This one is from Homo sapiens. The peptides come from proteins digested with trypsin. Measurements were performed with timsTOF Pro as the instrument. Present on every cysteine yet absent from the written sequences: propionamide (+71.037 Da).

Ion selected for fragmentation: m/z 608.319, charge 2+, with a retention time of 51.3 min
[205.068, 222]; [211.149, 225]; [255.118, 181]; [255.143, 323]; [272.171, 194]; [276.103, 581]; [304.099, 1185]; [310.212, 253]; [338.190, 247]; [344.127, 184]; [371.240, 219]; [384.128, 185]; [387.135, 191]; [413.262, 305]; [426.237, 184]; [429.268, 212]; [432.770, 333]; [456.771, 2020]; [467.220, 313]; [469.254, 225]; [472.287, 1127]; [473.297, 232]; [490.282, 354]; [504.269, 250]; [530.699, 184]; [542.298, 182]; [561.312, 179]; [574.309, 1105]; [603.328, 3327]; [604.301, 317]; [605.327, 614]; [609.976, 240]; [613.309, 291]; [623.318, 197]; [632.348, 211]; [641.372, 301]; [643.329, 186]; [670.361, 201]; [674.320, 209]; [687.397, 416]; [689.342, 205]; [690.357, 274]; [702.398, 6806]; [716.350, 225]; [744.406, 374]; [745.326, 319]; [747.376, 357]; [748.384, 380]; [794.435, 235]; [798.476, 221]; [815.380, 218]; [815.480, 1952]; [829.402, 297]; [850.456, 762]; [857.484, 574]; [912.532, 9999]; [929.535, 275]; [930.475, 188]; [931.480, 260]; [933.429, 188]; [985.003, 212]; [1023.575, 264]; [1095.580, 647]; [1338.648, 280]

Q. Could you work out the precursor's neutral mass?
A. The neutral mass is 1214.623 Da, from (m/z − 1.00728) × 2.

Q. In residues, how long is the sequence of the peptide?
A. It has 10 residues.

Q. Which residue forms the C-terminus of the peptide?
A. R, arginine.

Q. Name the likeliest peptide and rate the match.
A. CEPIVMTVPR, 99%

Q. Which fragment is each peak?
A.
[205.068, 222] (?); [211.149, 225] (?); [255.118, 181] (?); [255.143, 323] (y2-NH3); [272.171, 194] (y2); [276.103, 581] (a2); [304.099, 1185] (b2); [310.212, 253] (int(PIV)); [338.190, 247] (?); [344.127, 184] (?); [371.240, 219] (y3); [384.128, 185] (?); [387.135, 191] (?); [413.262, 305] (?); [426.237, 184] (?); [429.268, 212] (?); [432.770, 333] (?); [456.771, 2020] (y8²⁺); [467.220, 313] (?); [469.254, 225] (?); [472.287, 1127] (y4); [473.297, 232] (?); [490.282, 354] (?); [504.269, 250] (?); [530.699, 184] (?); [542.298, 182] (int(PIVMT)); [561.312, 179] (?); [574.309, 1105] (?); [603.328, 3327] (y5); [604.301, 317] (?); [605.327, 614] (?); [609.976, 240] (?); [613.309, 291] (?); [623.318, 197] (?); [632.348, 211] (?); [641.372, 301] (int(PIVMTV)); [643.329, 186] (?); [670.361, 201] (?); [674.320, 209] (?); [687.397, 416] (?); [689.342, 205] (?); [690.357, 274] (?); [702.398, 6806] (y6); [716.350, 225] (?); [744.406, 374] (?); [745.326, 319] (?); [747.376, 357] (?); [748.384, 380] (?); [794.435, 235] (?); [798.476, 221] (?); [815.380, 218] (?); [815.480, 1952] (y7); [829.402, 297] (?); [850.456, 762] (?); [857.484, 574] (?); [912.532, 9999] (y8); [929.535, 275] (?); [930.475, 188] (?); [931.480, 260] (?); [933.429, 188] (?); [985.003, 212] (?); [1023.575, 264] (y9-H2O); [1095.580, 647] (?); [1338.648, 280] (?)

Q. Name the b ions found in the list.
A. b2.

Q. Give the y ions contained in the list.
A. y2, y3, y4, y5, y6, y7 and y8.

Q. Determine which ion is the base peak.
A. The ion observed at m/z 912.532 is y8. It represents the last 8 residues (PIVMTVPR), charge 1+.

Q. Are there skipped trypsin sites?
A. None.